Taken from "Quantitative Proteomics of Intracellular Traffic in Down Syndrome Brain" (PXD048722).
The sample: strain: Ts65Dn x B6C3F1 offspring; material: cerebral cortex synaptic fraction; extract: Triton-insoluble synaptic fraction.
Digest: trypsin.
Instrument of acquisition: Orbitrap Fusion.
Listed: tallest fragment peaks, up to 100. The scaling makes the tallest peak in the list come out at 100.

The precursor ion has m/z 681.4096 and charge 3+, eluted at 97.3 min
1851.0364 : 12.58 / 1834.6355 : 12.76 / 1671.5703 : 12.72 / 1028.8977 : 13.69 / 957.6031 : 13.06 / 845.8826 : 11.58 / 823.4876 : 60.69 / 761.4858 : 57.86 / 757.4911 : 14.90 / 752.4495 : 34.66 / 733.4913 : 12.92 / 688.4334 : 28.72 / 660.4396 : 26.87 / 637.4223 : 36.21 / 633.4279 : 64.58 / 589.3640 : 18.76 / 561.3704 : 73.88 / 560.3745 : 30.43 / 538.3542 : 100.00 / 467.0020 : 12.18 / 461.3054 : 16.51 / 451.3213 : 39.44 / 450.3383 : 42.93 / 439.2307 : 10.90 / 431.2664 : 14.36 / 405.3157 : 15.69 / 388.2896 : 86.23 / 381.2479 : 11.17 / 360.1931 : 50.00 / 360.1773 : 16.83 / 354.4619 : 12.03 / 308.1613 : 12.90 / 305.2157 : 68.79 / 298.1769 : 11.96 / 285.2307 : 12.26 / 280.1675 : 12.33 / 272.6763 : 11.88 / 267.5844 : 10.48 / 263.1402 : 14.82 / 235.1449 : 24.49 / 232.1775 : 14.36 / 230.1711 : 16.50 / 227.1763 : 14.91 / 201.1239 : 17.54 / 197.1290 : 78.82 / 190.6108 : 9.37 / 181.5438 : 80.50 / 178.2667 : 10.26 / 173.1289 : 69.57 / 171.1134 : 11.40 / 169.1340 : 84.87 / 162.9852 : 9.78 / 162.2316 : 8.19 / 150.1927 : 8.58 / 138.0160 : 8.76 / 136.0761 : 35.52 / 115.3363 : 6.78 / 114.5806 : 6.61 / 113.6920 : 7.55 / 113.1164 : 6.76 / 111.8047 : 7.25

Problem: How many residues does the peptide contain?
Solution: It has 13 residues.

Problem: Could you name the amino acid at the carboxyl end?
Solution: Lysine (K).

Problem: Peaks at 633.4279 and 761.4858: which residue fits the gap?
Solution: The two peaks differ by 128.0579; this matches glutamine (Q), residue mass 128.0586.

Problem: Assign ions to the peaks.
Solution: Imm-Y 136.0761; a2 173.1289; b2 201.1239; cleaved tag 305.2157; internal PVY 360.1931; b4²⁺ 381.2479; y1 451.3213; y2 538.3542; b3 633.4279; y3 637.4223; internal VK(+304.21)Q 660.4396; a4 733.4913; y4 752.4495; internal VK(+304.21)QP 757.4911; b4 761.4858; y5 823.4876; b6 957.6031

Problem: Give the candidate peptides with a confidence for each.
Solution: TVK(+304.21)QPVYVADVSK(+304.21)
Assignment confidence: confident, 99%

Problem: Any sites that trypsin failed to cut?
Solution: 1 found, after K3.

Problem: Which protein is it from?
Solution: NADH dehydrogenase [ubiquinone] 1 alpha subcomplex subunit 9, mitochondrial (Ndufa9, Q9DC69), residues 235 to 247.

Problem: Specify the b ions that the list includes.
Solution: b2, b3, b4 and b6.